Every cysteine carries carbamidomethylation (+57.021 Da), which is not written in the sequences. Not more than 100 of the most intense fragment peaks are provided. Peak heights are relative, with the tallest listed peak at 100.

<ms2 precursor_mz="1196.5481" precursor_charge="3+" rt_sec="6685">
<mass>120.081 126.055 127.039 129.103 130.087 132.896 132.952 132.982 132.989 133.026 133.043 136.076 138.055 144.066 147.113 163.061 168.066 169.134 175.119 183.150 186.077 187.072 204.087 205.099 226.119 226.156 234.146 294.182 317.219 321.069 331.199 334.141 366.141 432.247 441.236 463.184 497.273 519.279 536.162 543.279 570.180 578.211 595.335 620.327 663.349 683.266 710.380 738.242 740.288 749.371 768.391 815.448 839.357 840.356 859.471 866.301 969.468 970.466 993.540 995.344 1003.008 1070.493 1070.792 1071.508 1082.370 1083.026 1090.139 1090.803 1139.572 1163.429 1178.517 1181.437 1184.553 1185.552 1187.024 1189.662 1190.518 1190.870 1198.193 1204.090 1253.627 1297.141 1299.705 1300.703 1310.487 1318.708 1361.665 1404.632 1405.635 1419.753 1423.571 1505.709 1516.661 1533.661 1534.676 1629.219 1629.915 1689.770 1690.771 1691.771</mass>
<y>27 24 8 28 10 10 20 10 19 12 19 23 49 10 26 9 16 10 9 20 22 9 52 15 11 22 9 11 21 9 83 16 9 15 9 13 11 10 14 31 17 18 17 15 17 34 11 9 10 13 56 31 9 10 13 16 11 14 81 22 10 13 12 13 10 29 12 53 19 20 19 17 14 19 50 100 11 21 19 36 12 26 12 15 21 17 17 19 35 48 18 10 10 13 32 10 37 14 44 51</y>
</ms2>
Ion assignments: 1189.662 [y11], 331.199 [y3], 993.540 [y9], 768.391 [y7], 1419.753 [y13], 1204.090 [y21++], 815.448 [y15++], 543.279 [y5], 1083.026 [y19++], 129.103 [y1-H2O], 120.081 [imm(F)], 1297.141 [y23++], 147.113 [y1], 995.344 [b8], 226.156 [internal PK], 1310.487 [b11], 1190.870 [precursor-NH3+++], 1163.429 [b10-H2O], 1139.572 [y20++], 133.043 [imm(C(cam))], 1423.571 [b12], 578.211 [b5], 595.335 [y11++], 1181.437 [b10], 1318.708 [y12], 1361.665 [y24++], 663.349 [internal PKPQPD], 866.301 [b7], 334.141 [b3], 205.099 [b2], 1300.703 [y12-H2O], 536.162 [internal CCTN], 463.184 [b4], 1253.627 [y22++], 226.119 [internal PQ], 710.380 [y13++], 497.273 [y9++], 294.182 [internal PVP], 1082.370 [b9], 1629.219 [b28++], 1505.709 [y26++], 130.087 [y1-NH3], 1003.008 [y18++], 187.072 [internal GE], 738.242 [b6], 234.146 [y2], 441.236 [internal PITE], 321.069 [internal CC]
Suggested sequence: FGEEDCQESVEICCTNPITEPVPKPQPDPSK
Posterior probability: 99%
Also possible: none close
Chemical formula: C151H235N39O56S3
Calculated mass: 3586.5902 Da
Precursor error: +9.0 ppm
Species: Bombyx mori
Measured neutral mass: 3586.622 Da

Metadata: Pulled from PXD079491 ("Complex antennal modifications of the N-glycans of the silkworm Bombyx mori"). The sample was sourced from Bombyx mori. Sample details: extract: HILIC glycopeptide enrichment, trypsin in-solution digest. Cleaved with trypsin. Mass spectrometer: Q Exactive HF. Fragmentation method: HCD.